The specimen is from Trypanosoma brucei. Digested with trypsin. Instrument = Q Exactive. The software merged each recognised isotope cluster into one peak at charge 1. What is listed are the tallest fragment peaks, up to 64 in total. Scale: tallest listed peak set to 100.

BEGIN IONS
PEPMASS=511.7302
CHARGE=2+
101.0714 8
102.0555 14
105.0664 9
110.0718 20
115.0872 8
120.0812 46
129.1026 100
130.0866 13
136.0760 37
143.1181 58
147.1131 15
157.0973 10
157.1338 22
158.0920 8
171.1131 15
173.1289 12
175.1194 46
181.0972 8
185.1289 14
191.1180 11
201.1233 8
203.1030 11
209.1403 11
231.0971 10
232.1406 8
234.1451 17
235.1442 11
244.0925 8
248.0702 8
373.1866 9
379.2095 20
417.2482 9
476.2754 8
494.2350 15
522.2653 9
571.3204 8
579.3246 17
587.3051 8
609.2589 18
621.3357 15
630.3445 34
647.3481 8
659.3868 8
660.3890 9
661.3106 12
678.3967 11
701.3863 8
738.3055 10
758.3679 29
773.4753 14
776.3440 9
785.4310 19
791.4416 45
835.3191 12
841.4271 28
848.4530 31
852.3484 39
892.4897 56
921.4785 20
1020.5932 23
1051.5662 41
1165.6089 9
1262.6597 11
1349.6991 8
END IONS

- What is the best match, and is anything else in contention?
  GINEDDFGR (0.99)

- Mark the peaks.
  102.0555 (E immonium) | 120.0812 (F immonium) | 143.1181 (a(2)+) | 158.0920 (y(1)-NH3+) | 171.1131 (b(2)+) | 175.1194 (y(1)+) | 232.1406 (y(2)+) | 379.2095 (y(3)+) | 494.2350 (y(4)+) | 609.2589 (y(5)+) | 738.3055 (y(6)+) | 835.3191 (y(7)-NH3+) | 852.3484 (y(7)+)